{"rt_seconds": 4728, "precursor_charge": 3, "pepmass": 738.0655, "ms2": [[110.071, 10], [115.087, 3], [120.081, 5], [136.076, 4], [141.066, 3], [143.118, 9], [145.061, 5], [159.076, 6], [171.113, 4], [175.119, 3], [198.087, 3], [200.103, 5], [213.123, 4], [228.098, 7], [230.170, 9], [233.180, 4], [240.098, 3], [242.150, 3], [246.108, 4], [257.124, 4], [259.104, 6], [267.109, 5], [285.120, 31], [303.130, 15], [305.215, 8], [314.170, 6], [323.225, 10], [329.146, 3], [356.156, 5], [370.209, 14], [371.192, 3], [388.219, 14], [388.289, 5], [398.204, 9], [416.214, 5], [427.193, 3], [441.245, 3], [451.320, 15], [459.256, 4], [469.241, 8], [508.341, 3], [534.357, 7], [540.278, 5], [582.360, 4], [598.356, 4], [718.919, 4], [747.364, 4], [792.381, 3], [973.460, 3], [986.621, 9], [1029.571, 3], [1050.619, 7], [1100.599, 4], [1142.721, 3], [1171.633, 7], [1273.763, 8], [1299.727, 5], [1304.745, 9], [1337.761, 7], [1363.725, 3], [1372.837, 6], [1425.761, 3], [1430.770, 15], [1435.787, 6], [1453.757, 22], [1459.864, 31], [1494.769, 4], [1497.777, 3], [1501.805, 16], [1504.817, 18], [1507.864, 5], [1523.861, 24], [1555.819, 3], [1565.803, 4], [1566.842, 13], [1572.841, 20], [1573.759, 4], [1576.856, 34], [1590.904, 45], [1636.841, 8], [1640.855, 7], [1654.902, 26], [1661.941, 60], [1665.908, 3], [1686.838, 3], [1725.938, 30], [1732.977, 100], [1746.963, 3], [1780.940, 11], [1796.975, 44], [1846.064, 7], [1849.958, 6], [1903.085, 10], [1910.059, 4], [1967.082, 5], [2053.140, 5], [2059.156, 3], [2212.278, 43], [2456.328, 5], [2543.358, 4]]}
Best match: SGTGIAAMSVMRPELIM[+15.9949]K[+304.2071] (prob. 0.98)
PTMs: oxidation on M17 and a TMTpro tag on K18; Calculated mass: 2211.1750 Da; Mass error: -0.2 ppm; Cleavages seen: 12 of 17; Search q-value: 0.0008; Protein match: V-type proton ATPase 16 kDa proteolipid subunit c (Atp6v0c, P63081); Species: Rattus norvegicus
Assignments: {"1732.977": "y13-CH4SO", "1661.941": "y12-CH4SO", "1590.904": "y11-CH4SO", "1796.975": "y13", "1459.864": "y10-CH4SO", "285.120": "b4-H2O", "1725.938": "y12", "1654.902": "y11", "1523.861": "y10", "303.130": "b4", "451.320": "y1", "388.219": "a5", "1903.085": "y15-CH4SO", "986.621": "y6-CH4SO", "398.204": "b5-H2O", "469.241": "b6-H2O", "305.215": "whole tag", "1273.763": "y8-CH4SO", "1846.064": "y14-CH4SO", "1337.761": "y8", "1050.619": "y6", "534.357": "y2-CH4SO", "228.098": "b3-H2O", "1372.837": "y9-CH4SO", "416.214": "b5", "540.278": "b7-H2O", "145.061": "b2", "1967.082": "y15", "246.108": "b3", "598.356": "y2", "1910.059": "y14", "718.919": "y9 2+", "242.150": "internal-GIA", "1142.721": "y7-CH4SO"}

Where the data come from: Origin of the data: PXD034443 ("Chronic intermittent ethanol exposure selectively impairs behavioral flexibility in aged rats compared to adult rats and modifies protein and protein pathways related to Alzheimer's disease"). The specimen is from Rattus norvegicus. The sample: material: hippocampus; time: young adult (8 weeks old at start); tmt mix: ethanol gavage and water gavage rats; fraction: 9. Peptides were produced with trypsin as the protease. Mass spectrometer: Q Exactive HF.